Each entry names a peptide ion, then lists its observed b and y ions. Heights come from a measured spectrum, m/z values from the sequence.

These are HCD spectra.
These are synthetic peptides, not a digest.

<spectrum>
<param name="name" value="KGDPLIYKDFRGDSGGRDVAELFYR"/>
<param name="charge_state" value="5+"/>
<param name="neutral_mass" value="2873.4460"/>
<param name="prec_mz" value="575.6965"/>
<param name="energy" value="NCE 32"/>
<data>
  <peak mz="175.1190" intensity="28" ann="y1"/>
  <peak mz="243.1290" intensity="3" ann="y3^2"/>
  <peak mz="301.1506" intensity="16" ann="b3"/>
  <peak mz="338.1823" intensity="5" ann="y2"/>
  <peak mz="398.2034" intensity="9" ann="b4"/>
  <peak mz="485.2507" intensity="8" ann="y3"/>
  <peak mz="502.5964" intensity="2" ann="b13^3"/>
  <peak mz="511.2875" intensity="27" ann="b5"/>
  <peak mz="515.7820" intensity="6" ann="b9^2"/>
  <peak mz="598.3348" intensity="8" ann="y4"/>
  <peak mz="615.6395" intensity="100" ann="y16^3"/>
  <peak mz="624.3715" intensity="10" ann="b6"/>
  <peak mz="641.8306" intensity="1" ann="y11^2"/>
  <peak mz="653.9818" intensity="35" ann="y17^3"/>
  <peak mz="685.3466" intensity="31" ann="y12^2"/>
  <peak mz="696.6801" intensity="47" ann="y18^3"/>
  <peak mz="727.3774" intensity="5" ann="y5"/>
  <peak mz="751.0345" intensity="100" ann="y19^3"/>
  <peak mz="771.3708" intensity="6" ann="y14^2"/>
  <peak mz="787.4349" intensity="3" ann="b7"/>
  <peak mz="788.7292" intensity="43" ann="y20^3"/>
  <peak mz="797.4081" intensity="3" ann="b22^3"/>
  <peak mz="798.4145" intensity="6" ann="y6"/>
  <peak mz="826.4239" intensity="8" ann="y21^3"/>
  <peak mz="858.7748" intensity="6" ann="y22^3"/>
</data>
</spectrum>

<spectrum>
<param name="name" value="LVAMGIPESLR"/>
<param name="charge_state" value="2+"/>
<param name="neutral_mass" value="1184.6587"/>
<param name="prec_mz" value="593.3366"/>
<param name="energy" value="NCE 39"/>
<data>
  <peak mz="175.1190" intensity="34" ann="y1"/>
  <peak mz="213.1598" intensity="63" ann="b2"/>
  <peak mz="284.1969" intensity="26" ann="b3"/>
  <peak mz="288.2030" intensity="4" ann="y2"/>
  <peak mz="301.1689" intensity="5" ann="y5^2"/>
  <peak mz="375.2350" intensity="22" ann="y3"/>
  <peak mz="472.2588" intensity="2" ann="b5"/>
  <peak mz="504.2776" intensity="4" ann="y4"/>
  <peak mz="601.3304" intensity="94" ann="y5"/>
  <peak mz="714.4145" intensity="10" ann="y6"/>
  <peak mz="771.4359" intensity="59" ann="y7"/>
  <peak mz="902.4764" intensity="37" ann="y8"/>
  <peak mz="973.5135" intensity="100" ann="y9"/>
  <peak mz="1072.5819" intensity="6" ann="y10"/>
</data>
</spectrum>

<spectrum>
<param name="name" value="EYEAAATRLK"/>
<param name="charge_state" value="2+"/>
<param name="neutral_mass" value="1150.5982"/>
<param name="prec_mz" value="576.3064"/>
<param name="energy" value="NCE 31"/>
<data>
  <peak mz="147.1128" intensity="26" ann="y1"/>
  <peak mz="260.1969" intensity="5" ann="y2"/>
  <peak mz="293.1132" intensity="41" ann="b2"/>
  <peak mz="330.2136" intensity="6" ann="y6^2"/>
  <peak mz="365.7321" intensity="13" ann="y7^2"/>
  <peak mz="416.2980" intensity="11" ann="y3"/>
  <peak mz="422.1558" intensity="23" ann="b3"/>
  <peak mz="430.2534" intensity="28" ann="y8^2"/>
  <peak mz="493.1929" intensity="7" ann="b4"/>
  <peak mz="511.7851" intensity="20" ann="y9^2"/>
  <peak mz="517.3456" intensity="32" ann="y4"/>
  <peak mz="564.2300" intensity="4" ann="b5"/>
  <peak mz="588.3828" intensity="69" ann="y5"/>
  <peak mz="659.4199" intensity="99" ann="y6"/>
  <peak mz="730.4570" intensity="100" ann="y7"/>
  <peak mz="859.4996" intensity="79" ann="y8"/>
  <peak mz="892.4159" intensity="4" ann="b8"/>
  <peak mz="1005.5000" intensity="8" ann="b9"/>
</data>
</spectrum>

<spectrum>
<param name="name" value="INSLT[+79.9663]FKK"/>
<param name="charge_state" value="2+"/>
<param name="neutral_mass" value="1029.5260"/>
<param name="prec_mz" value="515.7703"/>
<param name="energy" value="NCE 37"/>
<data>
  <peak mz="147.1128" intensity="100" ann="y1"/>
  <peak mz="228.1343" intensity="66" ann="b2"/>
  <peak mz="275.2078" intensity="48" ann="y2"/>
  <peak mz="315.1663" intensity="17" ann="b3"/>
  <peak mz="422.2762" intensity="50" ann="y3"/>
  <peak mz="917.4492" intensity="20" ann="y7"/>
</data>
</spectrum>

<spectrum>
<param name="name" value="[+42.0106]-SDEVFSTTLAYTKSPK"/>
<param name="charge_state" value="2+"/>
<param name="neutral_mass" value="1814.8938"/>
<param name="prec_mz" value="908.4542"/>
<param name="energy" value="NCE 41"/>
<data>
  <peak mz="147.1128" intensity="6" ann="y1"/>
  <peak mz="244.1656" intensity="21" ann="y2"/>
  <peak mz="245.0768" intensity="100" ann="b2"/>
  <peak mz="331.1976" intensity="16" ann="y3"/>
  <peak mz="374.1194" intensity="70" ann="b3"/>
  <peak mz="459.2926" intensity="5" ann="y4"/>
  <peak mz="473.1878" intensity="20" ann="b4"/>
  <peak mz="560.3402" intensity="7" ann="y5"/>
  <peak mz="620.2562" intensity="3" ann="b5"/>
  <peak mz="723.4036" intensity="5" ann="y6"/>
  <peak mz="794.4407" intensity="5" ann="y7"/>
  <peak mz="907.5247" intensity="2" ann="y8"/>
  <peak mz="1008.5724" intensity="2" ann="y9"/>
  <peak mz="1109.6201" intensity="1" ann="y10"/>
  <peak mz="1196.6521" intensity="2" ann="y11"/>
  <peak mz="1343.7206" intensity="2" ann="y12"/>
</data>
</spectrum>